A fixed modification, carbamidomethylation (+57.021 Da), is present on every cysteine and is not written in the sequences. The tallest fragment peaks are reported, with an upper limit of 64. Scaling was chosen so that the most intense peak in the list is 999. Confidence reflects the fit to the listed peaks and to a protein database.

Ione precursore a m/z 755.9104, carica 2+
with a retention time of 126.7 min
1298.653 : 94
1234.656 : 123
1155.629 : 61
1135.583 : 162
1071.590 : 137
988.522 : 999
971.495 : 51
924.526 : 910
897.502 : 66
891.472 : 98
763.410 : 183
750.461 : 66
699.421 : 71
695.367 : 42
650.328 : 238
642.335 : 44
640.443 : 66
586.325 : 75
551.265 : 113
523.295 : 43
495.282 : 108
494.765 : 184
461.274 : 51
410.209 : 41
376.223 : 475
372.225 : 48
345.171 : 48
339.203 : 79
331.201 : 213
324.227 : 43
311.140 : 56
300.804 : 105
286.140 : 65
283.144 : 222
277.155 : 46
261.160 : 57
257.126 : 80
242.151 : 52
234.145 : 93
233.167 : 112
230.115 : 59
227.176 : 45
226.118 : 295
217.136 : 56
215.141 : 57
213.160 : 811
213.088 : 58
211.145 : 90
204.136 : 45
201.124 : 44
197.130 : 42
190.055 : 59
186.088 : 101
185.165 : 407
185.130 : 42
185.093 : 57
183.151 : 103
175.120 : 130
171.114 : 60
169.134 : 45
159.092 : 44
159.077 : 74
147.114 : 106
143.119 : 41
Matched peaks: 175.120 -> y1+, 185.165 -> a2+, 213.160 -> b2+, 226.118 -> internal-PQ, 242.151 -> internal-QI, 277.155 -> internal-LY, 283.144 -> internal-YF-CO, 311.140 -> internal-YF, 339.203 -> internal-PQI, 376.223 -> b3+, 494.765 -> y9++, 523.295 -> b4+, 551.265 -> y5+, 650.328 -> y6+, 763.410 -> y7+, 891.472 -> y8+, 924.526 -> y9-CH4SO+, 971.495 -> y9-NH3+, 988.522 -> y9+, 1071.590 -> y10-CH4SO+, 1135.583 -> y10+, 1234.656 -> y11-CH4SO+, 1298.653 -> y11+
Sequence: VLYFPQIVSM(ox)AAR
How sure: high, 99%
Mods: oxidation on M10; Chemical formula: C70H111N17O18S; Calculated monoisotopic mass: 1509.8014 Da; Error: +3.2 ppm; Observed mass: 1509.806 Da

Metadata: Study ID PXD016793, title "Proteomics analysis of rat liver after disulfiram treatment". Derived from Rattus norvegicus. Conditions of this sample: strain: Sprague-Dawley; material: liver; treatment: none (standard diet alone); dose: 0 mg/kg body weight; medium: standard diet; time: 12 weeks. Proteins were cut into peptides with trypsin. The mass spectrometer used was Q Exactive, with HCD as the fragmentation method.